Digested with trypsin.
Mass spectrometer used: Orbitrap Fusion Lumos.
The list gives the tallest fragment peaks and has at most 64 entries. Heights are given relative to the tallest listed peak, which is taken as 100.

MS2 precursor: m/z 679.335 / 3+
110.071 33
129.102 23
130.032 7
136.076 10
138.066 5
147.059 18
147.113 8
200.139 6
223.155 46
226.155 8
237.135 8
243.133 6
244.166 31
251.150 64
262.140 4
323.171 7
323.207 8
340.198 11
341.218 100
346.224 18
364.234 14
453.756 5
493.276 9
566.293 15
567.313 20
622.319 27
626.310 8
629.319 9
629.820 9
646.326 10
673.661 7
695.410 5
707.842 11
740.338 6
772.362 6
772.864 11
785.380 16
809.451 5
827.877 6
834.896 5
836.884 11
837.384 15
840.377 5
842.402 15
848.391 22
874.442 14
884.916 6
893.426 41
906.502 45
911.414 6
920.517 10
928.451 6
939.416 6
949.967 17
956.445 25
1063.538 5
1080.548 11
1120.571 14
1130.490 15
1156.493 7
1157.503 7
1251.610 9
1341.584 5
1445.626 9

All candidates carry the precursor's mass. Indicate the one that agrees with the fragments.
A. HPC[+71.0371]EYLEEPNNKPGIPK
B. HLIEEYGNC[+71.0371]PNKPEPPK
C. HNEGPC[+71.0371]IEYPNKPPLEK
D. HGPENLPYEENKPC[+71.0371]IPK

B. How many b and y ions match? 4 for A, 26 for B, 2 for C and 5 for D.

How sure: 90%
Peak assignments: 110.071 is imm. H, 129.102 is y1-H2O, 136.076 is imm. Y, 147.113 is y1, 223.155 is a2, 226.155 is y2-H2O, 243.133 is int IE, 244.166 is y2, 251.150 is b2, 323.207 is y3-H2O, 340.198 is int PNK, 341.218 is y3, 346.224 is b3-H2O, 364.234 is b3, 453.756 is y8²⁺, 493.276 is b4, 566.293 is int PNKPE, 567.313 is y5, 622.319 is b5, 626.310 is y11²⁺, 673.661 is p-NH3³⁺, 695.410 is y6, 707.842 is y12²⁺, 772.362 is y13²⁺, 785.380 is b6, 809.451 is y7, 827.877 is y14-H2O²⁺, 836.884 is y14²⁺, 837.384 is y14²⁺ isotope, 842.402 is b7, 848.391 is b14²⁺, 884.916 is y15-NH3²⁺, 893.426 is y15²⁺, 906.502 is y8, 928.451 is a8, 939.416 is b8-NH3, 949.967 is y16²⁺, 956.445 is b8, 1080.548 is y9, 1130.490 is b9, 1251.610 is y11, 1341.584 is b11